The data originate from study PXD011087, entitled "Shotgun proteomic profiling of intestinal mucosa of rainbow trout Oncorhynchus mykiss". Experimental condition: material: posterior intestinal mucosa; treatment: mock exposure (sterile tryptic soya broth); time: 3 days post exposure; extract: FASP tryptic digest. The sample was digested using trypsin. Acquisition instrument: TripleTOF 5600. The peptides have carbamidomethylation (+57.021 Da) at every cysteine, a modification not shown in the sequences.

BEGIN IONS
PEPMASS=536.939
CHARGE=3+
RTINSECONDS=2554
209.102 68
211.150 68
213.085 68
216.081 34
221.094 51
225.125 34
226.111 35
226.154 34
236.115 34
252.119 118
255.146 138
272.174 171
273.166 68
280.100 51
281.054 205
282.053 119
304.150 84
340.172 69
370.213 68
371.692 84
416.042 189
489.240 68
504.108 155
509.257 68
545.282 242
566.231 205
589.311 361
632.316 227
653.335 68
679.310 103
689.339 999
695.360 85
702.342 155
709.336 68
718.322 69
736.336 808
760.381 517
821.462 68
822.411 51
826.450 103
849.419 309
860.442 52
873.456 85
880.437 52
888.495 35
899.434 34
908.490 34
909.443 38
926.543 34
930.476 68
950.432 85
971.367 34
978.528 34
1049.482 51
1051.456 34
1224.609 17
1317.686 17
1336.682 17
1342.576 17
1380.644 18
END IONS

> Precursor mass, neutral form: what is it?
Computed: 1607.795 Da. Method: (m/z − 1.00728) × 3.

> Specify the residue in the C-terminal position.
It is arginine (R).

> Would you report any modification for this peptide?
No, nothing to report.

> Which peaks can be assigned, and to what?
272.174 -> y2 +PR, 545.282 -> y4 +CL, 632.316 -> y5 +S, 689.339 -> y6 +G, 760.381 -> y7 +A, 873.456 -> y8 +L, 930.476 -> y9 +G, 209.102 -> b2 +AH, 566.231 -> b5 +NQD, 679.310 -> b6 +L, 736.336 -> b7 +G, 849.419 -> b8 +L, 489.240 -> b10 2+ +AG, 255.146 -> y2-NH3, 371.692 -> y7-H2O 2+, 718.322 -> b7-H2O, 709.336 -> b14-NH3 2+

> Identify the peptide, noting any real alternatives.
AHNQDLGLAGSCLPR (0.90)

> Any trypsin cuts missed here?
No missed sites.

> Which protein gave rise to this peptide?
Collagen IV NC1 domain-containing protein (LOC110501998, A0A8C7Q9B6), residues 1498 to 1512 (shared; other genes: 2).

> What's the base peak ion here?
The m/z 689.339 peak is y6, meaning the last 6 residues (GSCLPR), charge 1+.

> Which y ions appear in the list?
y2, y4, y5, y6, y7, y8 and y9.